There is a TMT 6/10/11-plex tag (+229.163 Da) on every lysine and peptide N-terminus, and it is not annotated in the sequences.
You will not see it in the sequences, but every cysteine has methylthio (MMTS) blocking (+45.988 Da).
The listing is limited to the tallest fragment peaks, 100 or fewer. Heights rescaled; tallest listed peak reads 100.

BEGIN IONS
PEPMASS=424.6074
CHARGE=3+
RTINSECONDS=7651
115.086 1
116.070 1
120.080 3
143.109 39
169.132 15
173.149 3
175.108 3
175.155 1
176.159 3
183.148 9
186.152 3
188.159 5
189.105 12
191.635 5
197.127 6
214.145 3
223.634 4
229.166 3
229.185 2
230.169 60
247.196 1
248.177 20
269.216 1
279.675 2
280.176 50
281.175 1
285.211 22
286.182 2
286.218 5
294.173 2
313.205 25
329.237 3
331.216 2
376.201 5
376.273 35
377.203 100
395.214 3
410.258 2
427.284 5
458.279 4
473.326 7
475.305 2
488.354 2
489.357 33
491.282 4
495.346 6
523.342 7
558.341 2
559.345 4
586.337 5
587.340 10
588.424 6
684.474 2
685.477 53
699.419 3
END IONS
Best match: M(ox)PIPVIK
Confidence: firm
Calculated mass: 1270.8089 Da; Precursor mass error: -6.7 ppm; Cleavages seen: 5 of 6; From protein: Fumarate hydratase, mitochondrial (Fh, P14408); Position in protein: 85-91; Species: Rattus norvegicus; Neutral mass: 1270.800 Da; Order taken from the database: P2-I3
Assigned peaks: 377.20 = b1 | 230.17 = tag ion | 685.48 = y4 | 376.27 = y1 | 489.36 = y2 | 587.34 = b3 | 523.34 = b3-CH4SO | 588.42 = y3 | 559.35 = a3 | 229.17 = y4+++ | 410.26 = b2-CH4SO

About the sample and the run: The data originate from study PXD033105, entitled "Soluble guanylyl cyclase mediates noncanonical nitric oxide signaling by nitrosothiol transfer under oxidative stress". The study's record names Mus musculus and Rattus norvegicus. Peptides were produced with trypsin as the protease. The peptides were measured on Q Exactive HF.